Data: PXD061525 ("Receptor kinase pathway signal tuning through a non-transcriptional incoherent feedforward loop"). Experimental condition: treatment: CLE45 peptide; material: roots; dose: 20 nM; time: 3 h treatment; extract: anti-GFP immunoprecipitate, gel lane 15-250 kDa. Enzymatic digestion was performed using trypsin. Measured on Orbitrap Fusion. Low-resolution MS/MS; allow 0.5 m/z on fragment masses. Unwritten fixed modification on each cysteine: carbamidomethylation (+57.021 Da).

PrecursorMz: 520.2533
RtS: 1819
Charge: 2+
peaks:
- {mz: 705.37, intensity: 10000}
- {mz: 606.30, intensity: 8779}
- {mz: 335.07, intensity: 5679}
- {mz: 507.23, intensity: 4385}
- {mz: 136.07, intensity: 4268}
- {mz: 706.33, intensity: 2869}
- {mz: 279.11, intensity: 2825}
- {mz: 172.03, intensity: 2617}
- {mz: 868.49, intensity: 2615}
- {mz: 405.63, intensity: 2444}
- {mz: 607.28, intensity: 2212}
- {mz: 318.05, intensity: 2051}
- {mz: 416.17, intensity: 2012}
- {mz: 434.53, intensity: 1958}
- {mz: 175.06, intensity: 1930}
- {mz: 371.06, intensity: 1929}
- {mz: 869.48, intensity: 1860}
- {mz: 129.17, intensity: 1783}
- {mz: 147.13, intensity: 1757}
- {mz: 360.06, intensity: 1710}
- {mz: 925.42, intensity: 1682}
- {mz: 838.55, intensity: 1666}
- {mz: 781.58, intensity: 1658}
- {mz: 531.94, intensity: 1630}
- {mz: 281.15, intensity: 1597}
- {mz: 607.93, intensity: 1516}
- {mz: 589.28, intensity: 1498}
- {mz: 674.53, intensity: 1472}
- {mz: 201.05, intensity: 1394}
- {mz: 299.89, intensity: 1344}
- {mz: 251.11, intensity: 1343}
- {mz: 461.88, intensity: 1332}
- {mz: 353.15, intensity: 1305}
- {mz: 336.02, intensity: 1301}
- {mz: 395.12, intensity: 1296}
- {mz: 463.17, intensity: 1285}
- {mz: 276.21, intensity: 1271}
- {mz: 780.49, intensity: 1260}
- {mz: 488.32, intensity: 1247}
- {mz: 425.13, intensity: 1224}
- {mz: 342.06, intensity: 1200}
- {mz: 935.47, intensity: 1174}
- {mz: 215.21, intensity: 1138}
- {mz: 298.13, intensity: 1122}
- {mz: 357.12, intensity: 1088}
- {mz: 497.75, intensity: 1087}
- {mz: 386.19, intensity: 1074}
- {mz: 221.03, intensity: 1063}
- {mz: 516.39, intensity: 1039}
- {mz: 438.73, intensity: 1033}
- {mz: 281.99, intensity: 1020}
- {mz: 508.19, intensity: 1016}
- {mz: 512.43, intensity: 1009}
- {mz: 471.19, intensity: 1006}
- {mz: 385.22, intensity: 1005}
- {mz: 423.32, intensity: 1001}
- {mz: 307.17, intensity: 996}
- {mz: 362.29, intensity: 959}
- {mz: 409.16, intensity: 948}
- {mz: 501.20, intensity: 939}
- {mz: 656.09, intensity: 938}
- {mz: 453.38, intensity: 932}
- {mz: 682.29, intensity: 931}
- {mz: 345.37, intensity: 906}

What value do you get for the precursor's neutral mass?
1038.492 Da, found by subtracting 1.00728 from the m/z and multiplying the difference by 2.

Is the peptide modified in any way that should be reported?
Negative.

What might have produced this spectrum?
NGYVVATCR [very strong, 99%]

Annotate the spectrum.
y(1) (175.06), y(4) (507.23), y(5) (606.30), y(6) (705.37), y(6)²⁺ (353.15), y(7) (868.49), y(8) (925.42), y(8)²⁺ (463.17), b(2) (172.03), y(5)-NH3 (589.28), b(4)-H2O (416.17), a(3) (307.17), b(3)-NH3 or y(2)-NH3 (318.05), y(2) or b(3) (335.07), Imm-Y (136.07), y(4) isotope (508.19), y(5) isotope (607.28), y(6) isotope (706.33), y(7) isotope (869.48)

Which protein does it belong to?
NAD(P)-binding Rossmann-fold superfamily protein (At4g20750, A0A1P8B7H4), residues 89 to 97; it is shared, with other genes numbering 4.

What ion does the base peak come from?
m/z: 705.37 | Ion: y(6) | Description: the last 6 residues (VVATCR), charge 1+